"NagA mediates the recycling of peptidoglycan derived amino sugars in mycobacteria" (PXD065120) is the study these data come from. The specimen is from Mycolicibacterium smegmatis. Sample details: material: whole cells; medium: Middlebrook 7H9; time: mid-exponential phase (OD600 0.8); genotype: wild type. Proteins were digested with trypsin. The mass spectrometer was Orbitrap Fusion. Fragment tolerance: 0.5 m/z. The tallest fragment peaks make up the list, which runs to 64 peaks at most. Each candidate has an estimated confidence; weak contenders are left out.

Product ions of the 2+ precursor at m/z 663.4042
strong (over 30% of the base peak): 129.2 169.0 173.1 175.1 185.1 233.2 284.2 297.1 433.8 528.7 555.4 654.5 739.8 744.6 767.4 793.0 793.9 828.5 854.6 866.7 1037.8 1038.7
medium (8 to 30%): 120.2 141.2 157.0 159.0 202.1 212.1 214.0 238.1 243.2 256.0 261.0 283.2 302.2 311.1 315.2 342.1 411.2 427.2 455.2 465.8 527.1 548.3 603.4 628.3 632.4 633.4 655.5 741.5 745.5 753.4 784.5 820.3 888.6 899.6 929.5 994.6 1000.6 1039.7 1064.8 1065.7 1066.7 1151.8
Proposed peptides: {"RGGGVALLLSNIR": "99%"}
Calculated mass: 1324.7939 Da
Bonds covered: 5 of 12
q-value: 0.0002
Ion assignments:
ion	m/z
y1 +R	175.1
y7	828.5
y8 +A	899.6
y10 2+ +GV	528.7
b2 +RG	214.0
b5 +GGV	427.2
b12	1151.8
y1-H2O	157.0
b4-NH3	311.1
a1	129.2
a3	243.2
precursor-H2O 2+	654.5